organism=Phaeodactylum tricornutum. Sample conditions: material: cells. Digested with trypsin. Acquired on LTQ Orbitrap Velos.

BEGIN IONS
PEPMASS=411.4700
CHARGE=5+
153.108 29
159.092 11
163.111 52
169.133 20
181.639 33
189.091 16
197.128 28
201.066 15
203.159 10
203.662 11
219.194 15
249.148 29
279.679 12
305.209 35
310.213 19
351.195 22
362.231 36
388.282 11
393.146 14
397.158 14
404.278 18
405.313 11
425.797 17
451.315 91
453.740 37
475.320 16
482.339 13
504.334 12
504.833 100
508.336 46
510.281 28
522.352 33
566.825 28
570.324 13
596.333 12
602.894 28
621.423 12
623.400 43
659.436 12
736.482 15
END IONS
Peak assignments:
| m/z | ion |
|---|---|
| 451.315 | y1 +K[+304.2054] |
| 522.352 | y2 +A |
| 623.400 | y3 +T |
| 736.482 | y4 +I |
| 362.231 | b1 +[+304.2054]-G |
| 475.320 | b2 +I |
| 504.833 | b4(2+) +TK[+304.2054] |
| 602.894 | b6(2+) +PV |
| 659.436 | b7(2+) +I |
| 310.213 | int PVI |
| 305.209 | tag ion |
Ranking: {"[+304.2054]-GITK[+304.2054]PVIITAK[+304.2054]": "strong, 90%"}
PTMs: an iTRAQ 8-plex tag on the N-terminus, an iTRAQ 8-plex tag on K4 and an iTRAQ 8-plex tag on K11
Theoretical neutral mass: 2052.3439 Da
Mass error: -14.7 ppm
Explained intensity: 42%
Bonds covered: 8 of 10
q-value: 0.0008
Protein: acetylornithine transaminase (PHATRDRAFT_50577, B7GEJ6)
Precursor neutral mass: 2052.314 Da
Residues the ladder does not order: T3-K4, P5-V6